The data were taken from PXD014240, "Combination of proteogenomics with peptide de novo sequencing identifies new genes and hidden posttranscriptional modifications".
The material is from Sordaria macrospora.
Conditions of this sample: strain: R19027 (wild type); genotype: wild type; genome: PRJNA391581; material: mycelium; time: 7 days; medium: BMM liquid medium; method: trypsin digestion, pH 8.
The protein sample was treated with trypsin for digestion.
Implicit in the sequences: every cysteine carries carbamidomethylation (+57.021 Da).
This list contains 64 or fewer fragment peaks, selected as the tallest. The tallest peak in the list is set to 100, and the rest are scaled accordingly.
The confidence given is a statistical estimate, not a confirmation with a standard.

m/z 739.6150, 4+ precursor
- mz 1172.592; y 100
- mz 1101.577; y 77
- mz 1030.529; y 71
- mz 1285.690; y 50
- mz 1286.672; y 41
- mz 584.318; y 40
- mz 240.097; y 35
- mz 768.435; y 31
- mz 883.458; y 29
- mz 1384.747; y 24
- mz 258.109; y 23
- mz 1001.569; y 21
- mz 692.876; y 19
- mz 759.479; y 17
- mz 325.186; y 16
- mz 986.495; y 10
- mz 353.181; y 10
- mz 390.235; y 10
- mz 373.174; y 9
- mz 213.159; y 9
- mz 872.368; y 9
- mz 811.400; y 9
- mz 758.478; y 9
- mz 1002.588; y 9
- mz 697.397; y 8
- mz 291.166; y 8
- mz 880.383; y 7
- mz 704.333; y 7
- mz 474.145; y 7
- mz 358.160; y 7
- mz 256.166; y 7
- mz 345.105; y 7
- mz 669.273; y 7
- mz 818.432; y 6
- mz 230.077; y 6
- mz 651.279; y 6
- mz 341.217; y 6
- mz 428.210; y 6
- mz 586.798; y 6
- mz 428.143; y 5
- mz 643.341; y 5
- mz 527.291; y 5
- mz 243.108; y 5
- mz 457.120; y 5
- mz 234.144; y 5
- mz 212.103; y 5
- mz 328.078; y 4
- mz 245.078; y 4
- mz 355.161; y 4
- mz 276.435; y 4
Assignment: EQIGSDGQGLDNDELVLAAFDALGHVGSK
Confidence: confident, 99%
Also possible: nothing close
Modified residues: none | Explained intensity: 76% | Protein match: Restriction of telomere capping protein 5 (SMACR_07385, A0A8S8ZKU0) | Position in protein: 155-183 | Taxon: Sordaria macrospora | Precursor neutral mass: 2954.431 Da | Order taken from the database: E1-Q2, I3-G4, S5-G9, L10-L15, S28-K29
Marked peaks:
y2	234.144
y3	291.166
y4	390.235
y5	527.291
y6	584.318
y7	697.397
y8	768.435
y9	883.458
y10	1030.529
y11	1101.577
y12	1172.592
y12²⁺	586.798
y13	1285.690
y13²⁺	643.341
y14	1384.747
y14²⁺	692.876
b2	258.109
b4	428.210
b9	872.368
b2-H2O	240.097
b3-H2O	353.181
b7-H2O	669.273
int LV	213.159
int DN	230.077
int GQG	243.108
int DE	245.078
int LAA	256.166
int DND	345.105
int DEL	358.160
int DNDE	474.145